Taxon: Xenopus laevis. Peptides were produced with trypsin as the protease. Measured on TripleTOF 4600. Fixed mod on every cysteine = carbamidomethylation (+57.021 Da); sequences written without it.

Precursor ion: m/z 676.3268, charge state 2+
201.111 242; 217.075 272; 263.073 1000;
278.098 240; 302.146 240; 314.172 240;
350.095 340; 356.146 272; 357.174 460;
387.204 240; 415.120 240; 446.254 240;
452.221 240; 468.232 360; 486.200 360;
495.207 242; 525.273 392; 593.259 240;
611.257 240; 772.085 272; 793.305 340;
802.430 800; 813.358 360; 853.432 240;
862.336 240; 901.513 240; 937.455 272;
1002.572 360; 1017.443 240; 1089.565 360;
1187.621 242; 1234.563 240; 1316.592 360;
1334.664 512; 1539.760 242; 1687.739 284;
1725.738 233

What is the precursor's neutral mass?
1350.639 Da, obtained as 2 × (m/z − 1.00728).

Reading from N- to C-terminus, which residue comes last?
It is lysine (K).

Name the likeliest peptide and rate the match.
1. M[+15.9949]DSTVNEIEAVK - 99%

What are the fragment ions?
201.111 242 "unassigned"; 217.075 272 "unassigned"; 263.073 1000 "b2";
278.098 240 "unassigned"; 302.146 240 "unassigned"; 314.172 240 "internal IEA";
350.095 340 "b3"; 356.146 272 "unassigned"; 357.174 460 "internal NEI";
387.204 240 "unassigned"; 415.120 240 "unassigned"; 446.254 240 "y4";
452.221 240 "unassigned"; 468.232 360 "unassigned"; 486.200 360 "unassigned";
495.207 242 "unassigned"; 525.273 392 "unassigned"; 593.259 240 "unassigned";
611.257 240 "unassigned"; 772.085 272 "unassigned"; 793.305 340 "b7";
802.430 800 "y7"; 813.358 360 "unassigned"; 853.432 240 "unassigned";
862.336 240 "unassigned"; 901.513 240 "y8"; 937.455 272 "unassigned";
1002.572 360 "unassigned"; 1017.443 240 "unassigned"; 1089.565 360 "y10";
1187.621 242 "unassigned"; 1234.563 240 "unassigned"; 1316.592 360 "unassigned";
1334.664 512 "unassigned"; 1539.760 242 "unassigned"; 1687.739 284 "unassigned";
1725.738 233 "unassigned"

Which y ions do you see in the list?
y4, y7, y8 and y10.

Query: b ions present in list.
b2, b3 and b7.